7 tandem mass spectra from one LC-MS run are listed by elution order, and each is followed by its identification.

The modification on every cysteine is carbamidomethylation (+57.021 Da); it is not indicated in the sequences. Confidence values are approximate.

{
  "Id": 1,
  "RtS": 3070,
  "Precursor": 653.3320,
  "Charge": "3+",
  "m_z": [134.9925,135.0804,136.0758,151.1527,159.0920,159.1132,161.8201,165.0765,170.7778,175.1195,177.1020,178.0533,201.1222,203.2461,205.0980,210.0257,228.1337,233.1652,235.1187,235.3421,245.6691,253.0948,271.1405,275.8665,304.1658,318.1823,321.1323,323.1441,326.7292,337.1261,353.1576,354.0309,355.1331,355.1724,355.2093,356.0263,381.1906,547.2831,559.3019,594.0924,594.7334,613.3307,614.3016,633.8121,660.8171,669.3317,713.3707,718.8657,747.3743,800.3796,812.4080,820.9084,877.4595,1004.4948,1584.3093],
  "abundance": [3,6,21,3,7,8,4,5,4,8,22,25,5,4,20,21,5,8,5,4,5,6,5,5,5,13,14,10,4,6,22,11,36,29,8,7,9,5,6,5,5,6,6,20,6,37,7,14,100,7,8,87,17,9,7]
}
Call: GFIFGVASSAYQVEGGRGR
Certainty: 90%
Alternatives: nothing close
Elemental formula: C87H132N26O26
Calculated mass: 1956.9806 Da
Backbone bonds with an ion: 7 of 18
Fragment matches: 136.0758 imm(Y); 175.1195 y1; 177.1020 a2; 205.0980 b2; 228.1337 int(QV); 304.1658 int(FGV); 318.1823 b3; 614.3016 y6-NH3; 633.8121 y12++; 660.8171 y13-NH3++; 669.3317 y13++; 713.3707 y7-NH3; 718.8657 y14++; 747.3743 y15++; 812.4080 y16-NH3++; 820.9084 y16++; 877.4595 y17++; 1004.4948 y9-NH3

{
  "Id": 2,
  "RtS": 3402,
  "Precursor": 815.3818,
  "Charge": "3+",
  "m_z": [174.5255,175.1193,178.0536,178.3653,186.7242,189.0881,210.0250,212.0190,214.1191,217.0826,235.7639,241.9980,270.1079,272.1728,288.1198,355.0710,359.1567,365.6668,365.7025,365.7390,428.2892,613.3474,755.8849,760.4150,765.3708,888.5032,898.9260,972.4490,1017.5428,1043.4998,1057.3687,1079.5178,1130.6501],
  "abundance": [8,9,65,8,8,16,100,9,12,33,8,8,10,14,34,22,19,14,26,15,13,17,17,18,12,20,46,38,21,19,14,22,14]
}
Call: SEAAAAFGNDGCYLEKFVQNPR
Certainty: 99%
Alternatives: nothing close
Elemental formula: C106H158N30O35S
Calculated mass: 2443.1227 Da
Backbone bonds with an ion: 13 of 21
Fragment matches: 175.1193 y1; 189.0881 a2; 214.1191 int(AAA); 217.0826 b2; 270.1079 b3-H2O; 272.1728 y2; 288.1198 b3; 359.1567 b4; 613.3474 y5; 755.8849 y12++; 760.4150 y6; 888.5032 y7; 898.9260 y15++; 972.4490 y16++; 1017.5428 y8; 1043.4998 y18++; 1130.6501 y9

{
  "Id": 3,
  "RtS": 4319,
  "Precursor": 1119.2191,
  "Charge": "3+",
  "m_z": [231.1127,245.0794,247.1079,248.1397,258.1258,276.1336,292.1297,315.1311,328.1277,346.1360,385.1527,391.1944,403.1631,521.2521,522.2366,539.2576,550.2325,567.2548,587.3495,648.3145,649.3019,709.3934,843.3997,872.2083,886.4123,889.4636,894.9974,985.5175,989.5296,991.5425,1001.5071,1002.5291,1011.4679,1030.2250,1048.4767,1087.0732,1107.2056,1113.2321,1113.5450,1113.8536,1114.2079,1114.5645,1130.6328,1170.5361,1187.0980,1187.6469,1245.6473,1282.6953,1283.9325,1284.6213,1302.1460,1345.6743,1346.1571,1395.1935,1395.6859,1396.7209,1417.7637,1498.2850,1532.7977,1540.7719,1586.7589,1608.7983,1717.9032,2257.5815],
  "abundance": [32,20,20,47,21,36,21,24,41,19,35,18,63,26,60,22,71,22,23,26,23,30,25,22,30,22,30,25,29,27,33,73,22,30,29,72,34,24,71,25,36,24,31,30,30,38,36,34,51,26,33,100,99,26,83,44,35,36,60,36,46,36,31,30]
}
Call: QFSGFVSDDSIGEQAAALDSSLKGTAWANAIAK
Certainty: 90%
Alternatives: nothing close
Elemental formula: C147H227N39O51
Calculated mass: 3354.6368 Da
Backbone bonds with an ion: 10 of 32
Fragment matches: 248.1397 a2; 258.1258 b2-H2O; 276.1336 b2; 292.1297 int(FSG); 315.1311 int(GEQ); 346.1360 b3-NH3; 391.1944 int(SGFV); 403.1631 b4-NH3; 539.2576 a5; 550.2325 b5-NH3; 567.2548 b5; 587.3495 y6; 648.3145 b6-H2O; 649.3019 b6-NH3; 709.3934 y14++; 985.5175 y10-NH3; 1002.5291 y10; 1087.0732 y22++; 1113.2321 parent-H2O+++; 1113.5450 parent-NH3+++; 1130.6328 y11; 1302.1460 y26++; 1345.6743 y27++; 1395.1935 y28++; 1395.6859 y28++ 13C; 1417.7637 y14; 1532.7977 y15; 1540.7719 y31++

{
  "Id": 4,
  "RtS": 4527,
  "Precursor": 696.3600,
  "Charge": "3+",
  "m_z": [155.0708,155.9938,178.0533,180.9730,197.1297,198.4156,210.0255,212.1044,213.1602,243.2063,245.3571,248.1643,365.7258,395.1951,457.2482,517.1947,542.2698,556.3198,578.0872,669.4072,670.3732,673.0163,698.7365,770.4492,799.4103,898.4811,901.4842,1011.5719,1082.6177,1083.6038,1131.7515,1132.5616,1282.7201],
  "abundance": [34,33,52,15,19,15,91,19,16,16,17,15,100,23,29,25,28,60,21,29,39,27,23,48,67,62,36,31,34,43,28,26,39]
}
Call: APGTAMEFSLAIVEKFYGR
Certainty: 90%
Alternatives: nothing close
Elemental formula: C96H147N23O27S
Calculated mass: 2086.0557 Da
Backbone bonds with an ion: 7 of 18
Fragment matches: 542.2698 y4; 670.3732 y5; 799.4103 y6; 898.4811 y7; 1011.5719 y8; 1082.6177 y9; 1282.7201 y11

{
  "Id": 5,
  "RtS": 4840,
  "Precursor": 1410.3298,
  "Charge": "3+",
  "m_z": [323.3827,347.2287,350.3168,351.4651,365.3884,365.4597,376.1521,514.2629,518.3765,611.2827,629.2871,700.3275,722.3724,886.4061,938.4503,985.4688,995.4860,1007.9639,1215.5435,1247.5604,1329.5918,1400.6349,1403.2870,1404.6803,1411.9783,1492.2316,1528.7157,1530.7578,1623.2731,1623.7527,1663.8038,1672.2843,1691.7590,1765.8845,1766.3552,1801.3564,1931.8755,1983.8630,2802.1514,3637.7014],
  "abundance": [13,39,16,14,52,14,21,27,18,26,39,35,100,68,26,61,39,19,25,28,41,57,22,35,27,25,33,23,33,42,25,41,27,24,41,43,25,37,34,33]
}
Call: VGGDGKDAWVFDIDETLLSNIEYYKANGYGSEPYDSIK
Certainty: 90%
Alternatives: nothing close
Elemental formula: C191H278N44O65
Calculated mass: 4227.9801 Da
Backbone bonds with an ion: 16 of 37
Fragment matches: 347.2287 y3; 376.1521 int(PYD); 514.2629 b6; 611.2827 b7-H2O; 629.2871 b7; 700.3275 b8; 722.3724 y6; 886.4061 b9; 938.4503 y8; 985.4688 b10; 995.4860 y9; 1215.5435 y11; 1247.5604 b12; 1329.5918 y12; 1400.6349 y13; 1404.6803 parent-NH3+++; 1528.7157 y14; 1663.8038 y29-NH3++; 1672.2843 y29++; 1691.7590 y15; 1983.8630 y17

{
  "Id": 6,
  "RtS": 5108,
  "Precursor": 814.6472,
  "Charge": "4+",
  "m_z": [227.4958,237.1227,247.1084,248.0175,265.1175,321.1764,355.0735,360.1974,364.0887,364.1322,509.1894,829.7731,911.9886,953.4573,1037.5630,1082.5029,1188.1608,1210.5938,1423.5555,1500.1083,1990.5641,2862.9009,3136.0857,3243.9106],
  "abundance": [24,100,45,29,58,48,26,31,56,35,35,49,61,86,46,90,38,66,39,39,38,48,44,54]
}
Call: YTEDMELDDAIHTAILTLKEGFEGEISSK
Certainty: 90%
Alternatives: nothing close
Elemental formula: C142H223N33O52S
Calculated mass: 3254.5541 Da
Backbone bonds with an ion: 8 of 28
Fragment matches: 237.1227 a2; 247.1084 b2-H2O; 265.1175 b2; 321.1764 y3; 509.1894 b4; 829.7731 y23+++; 911.9886 y17++; 953.4573 y9; 1082.5029 y10; 1210.5938 y11

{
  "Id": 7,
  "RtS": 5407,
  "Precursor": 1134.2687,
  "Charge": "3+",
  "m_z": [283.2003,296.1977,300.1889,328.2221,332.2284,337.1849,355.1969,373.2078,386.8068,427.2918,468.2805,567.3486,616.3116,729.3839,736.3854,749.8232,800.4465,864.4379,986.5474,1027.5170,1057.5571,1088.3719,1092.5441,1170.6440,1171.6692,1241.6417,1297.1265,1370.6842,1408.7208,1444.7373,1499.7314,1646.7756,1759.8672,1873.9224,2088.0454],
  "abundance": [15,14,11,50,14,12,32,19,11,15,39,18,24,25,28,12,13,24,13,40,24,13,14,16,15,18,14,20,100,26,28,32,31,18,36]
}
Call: TLLVSAPGLGQYISGAILFEETLYQSTTDGKK
Certainty: 90%
Alternatives: nothing close
Elemental formula: C154H246N36O50
Calculated mass: 3399.7814 Da
Backbone bonds with an ion: 13 of 31
Fragment matches: 300.1889 int(LVS); 328.2221 b3; 332.2284 y3; 355.1969 int(VSAP); 427.2918 b4; 567.3486 b6-H2O; 616.3116 int(PGLGQY); 736.3854 y7; 864.4379 y8; 1027.5170 y9; 1092.5441 y20-NH3++; 1241.6417 y11; 1370.6842 y12; 1408.7208 y26++; 1499.7314 y13; 1646.7756 y14; 1759.8672 y15; 2088.0454 y19

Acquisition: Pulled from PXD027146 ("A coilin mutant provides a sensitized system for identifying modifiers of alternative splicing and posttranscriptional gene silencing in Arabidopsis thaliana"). The sample derives from Arabidopsis thaliana. 2-week-old seedlings ground in liquid nitrogen, extracted in SPII+ buffer, anti-FLAG M2 or RFP-trap magnetic bead IP; digested peptides run on an Ultimate 3000 nanoLC with a 90 min gradient on a Q Exactive; Proteome Discoverer search against Araport11. Conditions of this sample: strain: Col-0; material: seedlings; time: 2 weeks old. Enzyme used for proteolysis: trypsin. Acquisition: HCD on Q Exactive.